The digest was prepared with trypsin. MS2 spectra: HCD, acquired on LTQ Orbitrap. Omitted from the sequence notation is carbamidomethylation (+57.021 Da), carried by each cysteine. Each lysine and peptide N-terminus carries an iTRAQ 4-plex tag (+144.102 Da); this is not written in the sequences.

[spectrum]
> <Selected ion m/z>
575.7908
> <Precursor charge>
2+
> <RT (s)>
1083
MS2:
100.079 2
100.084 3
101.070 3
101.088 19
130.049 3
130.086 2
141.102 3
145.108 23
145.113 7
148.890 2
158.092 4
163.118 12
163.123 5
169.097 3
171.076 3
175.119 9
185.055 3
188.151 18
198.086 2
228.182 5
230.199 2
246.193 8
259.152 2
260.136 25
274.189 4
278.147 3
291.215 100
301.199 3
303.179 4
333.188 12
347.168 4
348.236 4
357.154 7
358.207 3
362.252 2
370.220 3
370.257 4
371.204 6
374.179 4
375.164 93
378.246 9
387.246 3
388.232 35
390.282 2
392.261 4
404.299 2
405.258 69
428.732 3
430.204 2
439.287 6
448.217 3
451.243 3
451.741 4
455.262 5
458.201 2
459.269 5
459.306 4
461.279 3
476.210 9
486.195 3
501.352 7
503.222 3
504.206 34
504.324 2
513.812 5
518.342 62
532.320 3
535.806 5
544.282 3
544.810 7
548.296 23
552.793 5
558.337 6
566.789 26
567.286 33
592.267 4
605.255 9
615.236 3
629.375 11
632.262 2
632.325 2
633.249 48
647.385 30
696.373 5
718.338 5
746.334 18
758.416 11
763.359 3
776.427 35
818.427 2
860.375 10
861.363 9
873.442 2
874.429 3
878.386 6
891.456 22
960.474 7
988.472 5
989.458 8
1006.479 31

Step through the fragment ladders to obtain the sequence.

The precursor has m/z 575.7908 and charge 2+, which gives a neutral mass of 1149.567 Da.

From a start of water plus a proton (19.018), the y ions read from the C-terminal end:
y1 291.215: +272.197 = K(+144.10)
y2 405.258: +114.043 = N
y3 518.342: +113.084 = L/I
y4 647.385: +129.043 = E
y5 776.427: +129.042 = E
y6 891.456: +115.029 = D
Final y -> MH+: 259.12 = tentatively D, after taking off the terminal +144.10

We read the b series from the N-terminus, starting from a proton (1.007):
b1 260.136: +259.129 = tentatively D, after taking off the terminal +144.10
b2 375.164: +115.028 = D
b3 504.206: +129.042 = E
b4 633.249: +129.043 = E
b5 746.334: +113.085 = L/I
b6 860.375: +114.041 = N
Step from the final b ion to the whole peptide (MH+ - H2O): 272.19 = K(+144.10)

What the steps support is <gap 259.129>DEELNK; they leave the rest open. Each L may be isoleucine.

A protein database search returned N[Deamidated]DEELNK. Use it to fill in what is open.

[iTRAQ4plex]-N[Deamidated] accounts for the 259.129 gap (calc. 259.129).
Peptide mass: 1149.576 Da (calculated).

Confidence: 0.99
Annotated peaks: 291.215 (y_1), 375.164 (b_2), 405.258 (y_2), 518.342 (y_3), 633.249 (b_4), 776.427 (y_5), 388.232 (y_2-17), 504.206 (b_3), 567.286 (prec-17^2), 647.385 (y_4), 566.789 (prec-18^2), 260.136 (b_1), 145.108 (intact tag), 891.456 (y_6), 746.334 (b_5), 629.375 (y_4-18), 758.416 (y_5-18), 860.375 (b_6), 476.210 (a_3), 605.255 (a_4), 357.154 (b_2-18), 718.338 (a_5), 274.189 (y_1-17), 347.168 (a_2), 486.195 (b_3-18), 387.246 (y_2-18), 615.236 (b_4-18), 874.429 (y_6-17), 873.442 (y_6-18)